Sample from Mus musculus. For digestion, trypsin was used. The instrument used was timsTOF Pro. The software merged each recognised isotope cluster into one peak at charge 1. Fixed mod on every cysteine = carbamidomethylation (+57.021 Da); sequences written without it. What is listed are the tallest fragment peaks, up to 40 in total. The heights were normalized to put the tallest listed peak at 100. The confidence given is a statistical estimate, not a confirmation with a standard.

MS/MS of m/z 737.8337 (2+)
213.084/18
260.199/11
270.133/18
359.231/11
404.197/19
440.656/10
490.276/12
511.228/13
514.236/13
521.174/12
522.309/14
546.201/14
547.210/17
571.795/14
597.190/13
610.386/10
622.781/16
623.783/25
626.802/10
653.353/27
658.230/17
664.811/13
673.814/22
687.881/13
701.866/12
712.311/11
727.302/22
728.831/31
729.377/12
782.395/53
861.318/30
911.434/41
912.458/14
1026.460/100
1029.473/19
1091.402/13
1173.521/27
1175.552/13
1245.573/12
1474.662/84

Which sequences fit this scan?
* ETAFDEEMHLPR [99%]

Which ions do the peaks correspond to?
522.309: y4; 653.353: y5 +M; 782.395: y6 +E; 911.434: y7 +E; 1026.460: y8 +D; 1173.521: y9 +F; 622.781: y10^2 +A; 664.811: y11-NH3^2; 213.084: b2-H2O; 728.831: prec-H2O^2; 1474.662: prec; 511.228: internal-EMHL

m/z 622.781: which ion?
Peak m/z 622.781 -> y10^2: the last 10 residues (AFDEEMHLPR), charge 2+.

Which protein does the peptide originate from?
G-protein coupled receptor family C group 5 member B (Gprc5b, Q923Z0), residues 317 to 328.

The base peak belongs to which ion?
The signal at m/z 1026.460 is annotated y8: the last 8 residues (DEEMHLPR), charge 1+.